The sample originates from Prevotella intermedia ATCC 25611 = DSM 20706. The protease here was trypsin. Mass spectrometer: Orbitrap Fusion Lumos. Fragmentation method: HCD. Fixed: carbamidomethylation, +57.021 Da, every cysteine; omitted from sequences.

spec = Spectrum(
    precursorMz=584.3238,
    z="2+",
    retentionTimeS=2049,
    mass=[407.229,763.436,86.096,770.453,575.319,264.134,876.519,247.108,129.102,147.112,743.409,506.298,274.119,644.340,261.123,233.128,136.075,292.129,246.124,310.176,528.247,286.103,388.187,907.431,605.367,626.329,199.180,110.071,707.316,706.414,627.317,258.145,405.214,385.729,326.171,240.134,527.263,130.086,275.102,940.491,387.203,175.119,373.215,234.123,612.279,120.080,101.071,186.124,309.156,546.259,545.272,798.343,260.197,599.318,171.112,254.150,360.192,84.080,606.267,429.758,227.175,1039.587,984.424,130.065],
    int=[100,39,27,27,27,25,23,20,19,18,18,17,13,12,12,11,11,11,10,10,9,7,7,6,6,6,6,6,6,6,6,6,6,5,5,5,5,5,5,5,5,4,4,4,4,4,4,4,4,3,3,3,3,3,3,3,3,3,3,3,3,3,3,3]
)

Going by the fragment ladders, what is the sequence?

The neutral mass of the precursor (m/z 584.3238, 2+) is 1166.633 Da.

From a start of water plus a proton (19.018), the y ions read from the C-terminal end:
y1 147.112: +128.094 = K
y2 310.176: +163.064 = Y
y3 407.229: +97.053 = P
y4 506.298: +99.069 = V
y5 605.367: +99.069 = V
y6 706.414: +101.047 = T
y7 763.436: +57.022 = G
y8 876.519: +113.083 = L/I
y9 1039.587: +163.068 = Y
Between the last y ion and the whole peptide (MH+): 128.05 = Q

b ions, from the N-terminus, starting at a proton (1.007):
b2 292.129: +291.122 = perhaps Q + Y (order unknown)
b3 405.214: +113.085 = L/I

With a calculated mass of 1166.634 Da, QYLGTVVPYK is the matched peptide. The ladders do not distinguish L from I.

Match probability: 99%
Fragment matches: y1 = 147.112, y2 = 310.176, y3 = 407.229, y4 = 506.298, y5 = 605.367, y6 = 706.414, y7 = 763.436, y8 = 876.519, y9 = 1039.587, b2 = 292.129, b3 = 405.214, y1-H2O = 129.102, y1-NH3 = 130.086, y7-H2O(2+) = 373.215, y8-H2O(2+) = 429.758, b2-H2O = 274.119, b2-NH3 = 275.102, b3-H2O = 387.203, b3-NH3 = 388.187, b5-H2O = 545.272, b5-NH3 = 546.259, b6-H2O = 644.340, b7-H2O = 743.409, a1 = 101.071, a2 = 264.134, parent-H2O(2+) = 575.319, LG internal = 171.112, PY-CO internal = 233.128, GTV-H2O internal = 240.134, GTV internal = 258.145, PY internal = 261.123, VPY internal = 360.192, imm K-NH3 = 84.080, imm L/I = 86.096, imm Y = 136.075